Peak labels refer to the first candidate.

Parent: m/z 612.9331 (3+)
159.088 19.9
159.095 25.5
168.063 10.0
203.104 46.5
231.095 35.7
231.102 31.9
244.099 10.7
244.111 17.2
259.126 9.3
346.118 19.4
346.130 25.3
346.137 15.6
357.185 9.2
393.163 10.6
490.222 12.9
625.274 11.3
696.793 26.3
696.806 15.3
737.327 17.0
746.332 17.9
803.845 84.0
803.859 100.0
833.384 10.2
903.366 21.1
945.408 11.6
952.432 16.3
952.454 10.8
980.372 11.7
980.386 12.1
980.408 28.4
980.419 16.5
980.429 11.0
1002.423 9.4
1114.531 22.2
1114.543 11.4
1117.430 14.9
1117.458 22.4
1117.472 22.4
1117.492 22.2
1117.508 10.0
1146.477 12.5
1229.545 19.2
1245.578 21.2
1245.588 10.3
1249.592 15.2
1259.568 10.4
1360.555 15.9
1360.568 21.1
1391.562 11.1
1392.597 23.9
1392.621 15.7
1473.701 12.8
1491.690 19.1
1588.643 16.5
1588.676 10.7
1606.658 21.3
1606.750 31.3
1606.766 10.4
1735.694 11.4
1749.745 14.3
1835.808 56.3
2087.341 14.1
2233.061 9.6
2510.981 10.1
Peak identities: 490.22 is y4 | 1114.53 is y9 | 1229.55 is y10 | 1392.60 is y11 | 696.81 is y11 2+ | 1491.69 is y12 | 746.33 is y12 2+ | 803.85 is y13 2+ | 231.10 is b2 | 346.13 is b3 | 737.33 is y12-H2O 2+ | 1588.68 is y13-H2O | 203.10 is a2
Peptide candidates: {"TEDVYDCRVEHWGLD": "90%"}
Mods: none
Elemental formula: C79H113N21O28S
Theoretical neutral mass: 1835.7785 Da
Precursor error: -0.5 ppm
Matched intensity: 28%
Species: Homo sapiens
Neutral mass: 1835.777 Da

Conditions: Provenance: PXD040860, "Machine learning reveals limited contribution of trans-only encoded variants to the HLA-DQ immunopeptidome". Organism(s): Homo sapiens. Recorded for this sample: run type: fraction series; strain: IHW09093; material: HLA-homozygous B lymphoblastoid cells; medium: RPMI with 15% fetal bovine serum and sodium pyruvate; extract: HLA-DQ-bound peptides (SPVL3 antibody affinity eluate); fraction: RP-HPLC fraction 23. Undigested sample; no protease applied. Analysis was carried out on TripleTOF 5600.